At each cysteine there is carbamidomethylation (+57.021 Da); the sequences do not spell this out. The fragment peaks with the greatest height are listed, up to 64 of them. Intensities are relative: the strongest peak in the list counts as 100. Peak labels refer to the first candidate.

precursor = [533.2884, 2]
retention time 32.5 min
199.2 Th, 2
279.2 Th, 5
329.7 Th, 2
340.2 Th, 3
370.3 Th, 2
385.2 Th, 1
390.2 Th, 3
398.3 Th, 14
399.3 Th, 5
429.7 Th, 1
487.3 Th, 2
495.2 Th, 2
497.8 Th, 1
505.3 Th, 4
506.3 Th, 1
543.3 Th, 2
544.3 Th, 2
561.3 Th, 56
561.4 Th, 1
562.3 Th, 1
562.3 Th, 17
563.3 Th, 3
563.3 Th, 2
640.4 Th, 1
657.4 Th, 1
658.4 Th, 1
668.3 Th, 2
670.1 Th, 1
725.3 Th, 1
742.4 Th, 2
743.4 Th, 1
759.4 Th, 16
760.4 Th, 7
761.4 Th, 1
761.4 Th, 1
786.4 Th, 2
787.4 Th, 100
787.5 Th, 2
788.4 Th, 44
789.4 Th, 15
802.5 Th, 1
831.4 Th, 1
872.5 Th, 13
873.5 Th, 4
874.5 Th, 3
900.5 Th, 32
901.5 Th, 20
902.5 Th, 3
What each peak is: 279.2 -> y2 +LF, 505.3 -> y4 +PE, 668.3 -> y5 +Y, 398.3 -> b3 +RLQ, 561.3 -> b4 +Y, 787.4 -> b6 +PE, 900.5 -> b7 +L, 390.2 -> y3-H2O, 544.3 -> b4-NH3, 759.4 -> a6, 872.5 -> a7, 399.3 -> b3 isotope, 506.3 -> y4 isotope, 901.5 -> b7 isotope
ID: RLQYPELF
How sure: 0.99
Monoisotopic mass: 1064.5655 Da; Precursor error: -3.0 ppm; Explained intensity: 67%; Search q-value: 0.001; Order not shown by the fragments: R1-Q3, P5-E6

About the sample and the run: Biological source: Homo sapiens. Proteogenomic atlas of the healthy human neural retina, combining long-read RNA sequencing, whole-genome sequencing and shotgun proteomics to find novel transcript and protein isoforms. Neural retina from three donors without visual impairment was digested with several proteases to maximise coverage and searched against a custom database of predicted novel open reading frames. Sample conditions: material: neural retina; clinical group: healthy (no visual impairment). Protein digestion was performed with chymotrypsin. Instrument used: timsTOF Pro 2. Fragment tolerance: 0.5 m/z.